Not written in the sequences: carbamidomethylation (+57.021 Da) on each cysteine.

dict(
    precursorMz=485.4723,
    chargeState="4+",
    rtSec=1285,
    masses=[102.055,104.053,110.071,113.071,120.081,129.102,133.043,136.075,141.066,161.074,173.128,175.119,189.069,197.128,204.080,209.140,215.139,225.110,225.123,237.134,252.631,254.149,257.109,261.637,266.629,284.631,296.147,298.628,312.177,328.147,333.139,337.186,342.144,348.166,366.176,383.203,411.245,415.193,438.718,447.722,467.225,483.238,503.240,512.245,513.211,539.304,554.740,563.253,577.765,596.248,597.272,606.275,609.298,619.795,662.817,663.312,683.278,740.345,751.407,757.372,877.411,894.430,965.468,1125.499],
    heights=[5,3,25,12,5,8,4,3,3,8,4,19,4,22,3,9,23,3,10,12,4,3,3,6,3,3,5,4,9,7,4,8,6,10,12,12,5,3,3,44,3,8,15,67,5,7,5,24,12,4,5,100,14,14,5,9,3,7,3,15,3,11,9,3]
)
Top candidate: HVEM(+15.99)TSLCAHW(+31.99)QVHR - probable, 90%
Calculated mass: 1937.8625 Da
Matched intensity: 43%
Bonds covered: 13 of 14
Protein's organism: Homo sapiens
Assigned peaks:
102.055,E immonium
104.053,M immonium
110.071,H immonium
133.043,C(cam) immonium
175.119,y1+
209.140,a2+
237.134,b2+
257.109,b4++
298.628,b5-H2O++
312.177,y2+
342.144,b6-H2O++
348.166,b3-H2O+
366.176,b3+
411.245,y3+
447.722,y6++
483.238,y7++
513.211,b4+
539.304,y4+
554.740,y8-NH3++
563.253,y8++
596.248,b5-H2O+
619.795,y9++
663.312,y10++
683.278,b6-H2O+
740.345,y5-NH3+
757.372,y5+
877.411,y6-NH3+
894.430,y6+
965.468,y7+
1125.499,y8+

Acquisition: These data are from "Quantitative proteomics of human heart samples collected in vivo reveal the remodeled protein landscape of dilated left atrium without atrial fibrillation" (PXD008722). This one is from Homo sapiens. Sample details: material: right atrium biopsy; clinical group: mitral valve regurgitation; fraction: 3. The protease here was trypsin. Fragment spectra were generated by HCD and measured on Q Exactive.